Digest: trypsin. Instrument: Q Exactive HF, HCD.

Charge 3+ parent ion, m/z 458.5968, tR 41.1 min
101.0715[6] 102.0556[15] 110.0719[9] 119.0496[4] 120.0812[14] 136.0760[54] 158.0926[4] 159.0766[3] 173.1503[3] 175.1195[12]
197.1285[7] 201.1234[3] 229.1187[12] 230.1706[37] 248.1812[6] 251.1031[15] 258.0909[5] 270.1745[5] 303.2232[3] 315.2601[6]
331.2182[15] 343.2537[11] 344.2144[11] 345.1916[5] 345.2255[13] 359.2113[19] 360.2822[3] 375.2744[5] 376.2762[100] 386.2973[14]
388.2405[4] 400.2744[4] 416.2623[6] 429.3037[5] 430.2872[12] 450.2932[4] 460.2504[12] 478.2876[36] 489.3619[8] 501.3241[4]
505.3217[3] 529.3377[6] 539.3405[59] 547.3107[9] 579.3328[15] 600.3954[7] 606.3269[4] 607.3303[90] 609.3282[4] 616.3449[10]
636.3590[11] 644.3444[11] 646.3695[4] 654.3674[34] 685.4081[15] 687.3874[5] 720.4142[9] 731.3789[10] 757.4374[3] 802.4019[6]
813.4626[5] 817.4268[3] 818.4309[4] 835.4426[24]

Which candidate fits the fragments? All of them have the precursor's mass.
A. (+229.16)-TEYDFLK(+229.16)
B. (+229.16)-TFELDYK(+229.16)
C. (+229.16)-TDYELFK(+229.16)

Candidate B. Counting the matched b and y ions gives 3 for A, 9 for B and 2 for C.

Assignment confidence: confident, 99%
Matched peaks: 376.2762 (y1 +K(+229.16)) | 539.3405 (y2 +Y) | 270.1745 (y2++) | 654.3674 (y3 +D) | 331.2182 (b1 +(+229.16)-T) | 478.2876 (b2 +F) | 607.3303 (b3 +E) | 720.4142 (b4 +L) | 835.4426 (b5 +D) | 636.3590 (y3-H2O) | 817.4268 (b5-H2O) | 303.2232 (a1) | 450.2932 (a2) | 579.3328 (a3) | 687.3874 (precursor++) | 201.1234 (int(LD-CO)) | 229.1187 (int(LD)) | 102.0556 (imm E) | 120.0812 (imm F) | 136.0760 (imm Y) | 230.1706 (cleaved tag)